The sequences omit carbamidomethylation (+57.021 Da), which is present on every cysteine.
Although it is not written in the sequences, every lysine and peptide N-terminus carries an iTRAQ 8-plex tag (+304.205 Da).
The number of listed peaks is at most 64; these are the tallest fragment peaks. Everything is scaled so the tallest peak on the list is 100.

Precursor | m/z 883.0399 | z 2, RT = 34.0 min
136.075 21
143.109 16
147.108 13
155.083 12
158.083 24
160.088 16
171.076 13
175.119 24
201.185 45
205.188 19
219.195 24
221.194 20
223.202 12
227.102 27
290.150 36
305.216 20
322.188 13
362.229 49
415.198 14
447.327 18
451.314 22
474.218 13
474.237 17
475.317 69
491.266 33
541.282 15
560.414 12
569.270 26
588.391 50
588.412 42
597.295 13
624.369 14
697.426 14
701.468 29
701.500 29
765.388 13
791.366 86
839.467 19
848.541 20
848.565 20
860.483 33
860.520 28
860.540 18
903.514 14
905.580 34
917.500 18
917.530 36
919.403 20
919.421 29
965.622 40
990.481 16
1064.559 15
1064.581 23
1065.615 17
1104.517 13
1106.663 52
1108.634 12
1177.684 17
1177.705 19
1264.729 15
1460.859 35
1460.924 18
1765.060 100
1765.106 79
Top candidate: GILLFGPPGTGK
ID confidence: near certain, 98%
Close rivals: none
Modified residues: only the fixed ones | Share of listed intensity explained: 23% | Neutral mass: 1764.065 Da | Order not fixed by the main ion series: P7-G11
Fragment assignments:
305.22 cleaved tag
362.23 b1
447.33 a2
451.31 y1
475.32 b2
560.41 a3
588.41 b3
701.50 b4
848.57 b5
860.52 y6
905.58 b6
917.53 y7
1177.68 y9

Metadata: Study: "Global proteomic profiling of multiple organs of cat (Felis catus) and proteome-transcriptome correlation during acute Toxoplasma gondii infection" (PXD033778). Species of origin: Felis catus. Sample details: time: 7 days post-infection. The enzyme used for digestion was trypsin. Which instrument? TripleTOF 5600.